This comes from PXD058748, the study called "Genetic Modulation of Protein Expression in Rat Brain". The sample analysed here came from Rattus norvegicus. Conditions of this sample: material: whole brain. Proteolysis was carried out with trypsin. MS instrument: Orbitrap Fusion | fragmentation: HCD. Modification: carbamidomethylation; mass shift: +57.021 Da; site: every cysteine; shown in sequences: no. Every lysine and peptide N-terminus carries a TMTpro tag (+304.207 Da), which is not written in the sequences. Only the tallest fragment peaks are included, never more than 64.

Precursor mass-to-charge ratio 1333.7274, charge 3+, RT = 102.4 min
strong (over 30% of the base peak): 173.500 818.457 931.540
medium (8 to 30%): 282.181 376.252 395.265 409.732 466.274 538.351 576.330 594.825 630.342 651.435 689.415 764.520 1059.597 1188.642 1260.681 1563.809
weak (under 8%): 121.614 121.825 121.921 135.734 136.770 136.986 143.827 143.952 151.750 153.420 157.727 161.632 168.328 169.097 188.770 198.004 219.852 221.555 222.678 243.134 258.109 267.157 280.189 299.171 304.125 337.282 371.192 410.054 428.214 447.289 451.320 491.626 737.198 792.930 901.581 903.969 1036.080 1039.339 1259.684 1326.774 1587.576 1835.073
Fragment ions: 451.320 y1+ +K, 538.351 y2+ +S, 651.435 y3+ +L, 764.520 y4+ +L, 901.581 y5+ +H, 1563.809 y12+, 1036.080 y17++, 376.252 b1+ +A, 447.289 b2+ +A, 576.330 b3+ +E, 689.415 b4+ +L, 818.457 b5+ +E, 931.540 b6+ +I, 1059.597 b7+ +Q, 1188.642 b8+ +E, 1259.684 b9+ +A, 282.181 internal-PAL, 299.171 internal-LGQ, 371.192 internal-EIQ, 395.265 internal-PALL, 428.214 internal-GQLE, 1260.681 b9+ isotope
Candidate: AAELEIQEALGQLEEPALLISCAGATDHLLSK
Match confidence: 0.99
PTMs: only the fixed ones; Formula: C163[13C]14H294N40[15N]4O57S; Calculated mass: 3998.1531 Da; Bond coverage: 16 of 31; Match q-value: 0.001; Taxon: Rattus norvegicus; Neutral mass: 3998.160 Da; Order not shown by the fragments: L10-E15, P16-I20, S21-D27